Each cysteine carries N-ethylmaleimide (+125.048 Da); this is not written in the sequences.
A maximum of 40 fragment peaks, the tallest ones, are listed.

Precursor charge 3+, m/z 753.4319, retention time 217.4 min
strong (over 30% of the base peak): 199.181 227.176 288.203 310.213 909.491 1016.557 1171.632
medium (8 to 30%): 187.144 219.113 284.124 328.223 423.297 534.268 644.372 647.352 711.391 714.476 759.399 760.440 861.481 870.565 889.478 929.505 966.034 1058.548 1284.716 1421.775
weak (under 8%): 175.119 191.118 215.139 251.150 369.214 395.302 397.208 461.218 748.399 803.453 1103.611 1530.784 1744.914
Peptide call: LITLPDAIHLLEGLDQLDLR (almost certain, 99%)
Mods: none
Molecular formula: C102H172N26O31
Monoisotopic mass: 2257.2682 Da
Error: +2.5 ppm
Share of listed intensity explained: 86%
Bond coverage: 13 of 19
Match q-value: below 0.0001
Order not fixed by the main ion series: P5-D6, A7-I8, G13-L14, Q16-D18
Marked peaks:
  175.119 y1
  187.144 int IT-CO
  199.181 a2
  215.139 int IT
  227.176 b2
  251.150 int IH
  284.124 int PDA
  288.203 y2
  310.213 b3-H2O
  328.223 b3
  397.208 int LPDA
  423.297 b4-H2O
  534.268 int PDAIH
  644.372 y5
  647.352 int PDAIHL
  711.391 y12 2+
  759.399 y6
  803.453 y14 2+
  909.491 y16 2+
  929.505 y8
  966.034 y17 2+
  1016.557 y18 2+
  1058.548 y9
  1171.632 y10
  1284.716 y11
  1421.775 y12

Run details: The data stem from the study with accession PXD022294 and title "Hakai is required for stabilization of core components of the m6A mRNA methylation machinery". Species sampled: Drosophila melanogaster. Recorded for this sample: strain: S2R+; material: cells; genotype: control knockdown (lacZ dsRNA). The proteins had been digested by trypsin. Run on Q Exactive Plus, fragmented with HCD.